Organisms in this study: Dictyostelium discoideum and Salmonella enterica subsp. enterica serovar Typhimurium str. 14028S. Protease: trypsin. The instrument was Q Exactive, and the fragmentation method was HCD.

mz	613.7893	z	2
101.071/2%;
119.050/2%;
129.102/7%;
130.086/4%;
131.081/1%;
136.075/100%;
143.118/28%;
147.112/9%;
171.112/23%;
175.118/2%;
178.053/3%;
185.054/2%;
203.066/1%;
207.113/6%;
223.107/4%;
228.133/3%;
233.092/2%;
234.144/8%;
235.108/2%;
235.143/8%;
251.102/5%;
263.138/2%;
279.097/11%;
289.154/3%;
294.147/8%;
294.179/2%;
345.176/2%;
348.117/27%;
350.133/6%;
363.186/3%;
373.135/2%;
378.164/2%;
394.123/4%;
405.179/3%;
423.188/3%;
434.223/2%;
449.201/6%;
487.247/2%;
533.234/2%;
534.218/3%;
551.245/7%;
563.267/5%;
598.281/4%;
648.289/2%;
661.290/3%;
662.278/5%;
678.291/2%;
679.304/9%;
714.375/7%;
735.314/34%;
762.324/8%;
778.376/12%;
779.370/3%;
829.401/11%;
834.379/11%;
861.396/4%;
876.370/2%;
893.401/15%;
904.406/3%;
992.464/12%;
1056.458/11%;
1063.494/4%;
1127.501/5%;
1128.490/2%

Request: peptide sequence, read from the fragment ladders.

The precursor sits at m/z 613.7893 with charge 2+, so the neutral mass is 1225.564 Da.

y series | from C-terminus | start H2O + H+ (19.018):
y1 147.112: +128.094 = K
y2 294.147: +147.035 = M(+15.99)
y3 423.188: +129.041 = E
y4 551.245: +128.057 = Q
y5 679.304: +128.059 = Q
y6 778.376: +99.072 = V
y7 893.401: +115.025 = D
y8 1056.458: +163.057 = Y
y9 1127.501: +71.043 = A
Step from the final y ion to the whole peptide (MH+): 99.07 = V

b series read N-terminus first; origin at a proton (1.007):
b2 171.112: +170.105 = a mass that would fit A + V, or G + L/I
b4 449.201: +278.089 = a mass that would fit D + Y, or F + M, or M + M(+15.99)

The spectrum is assigned to VAYDVQQEM(+15.99)K, calculated mass 1225.565 Da.

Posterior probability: 99%
Annotation:
immonium Q: 101.071
y1-H2O: 129.102
y1-NH3: 130.086
immonium Y: 136.075
a2: 143.118
y1: 147.112
b2: 171.112
internal AY-CO: 207.113
internal VQ: 228.133
internal AY: 235.108
internal YD-CO: 251.102
internal YD: 279.097
y2: 294.147
internal AYD: 350.133
internal YDV: 378.164
y3-H2O: 405.179
y3: 423.188
b4: 449.201
y4-CH4SO: 487.247
y4-H2O: 533.234
y4-NH3: 534.218
y4: 551.245
y5-H2O: 661.290
y5-NH3: 662.278
y5: 679.304
y6-CH4SO: 714.375
y6: 778.376
y7-CH4SO: 829.401
y7-NH3: 876.370
y7: 893.401
y8-CH4SO: 992.464
y8: 1056.458
y9-CH4SO: 1063.494
y9: 1127.501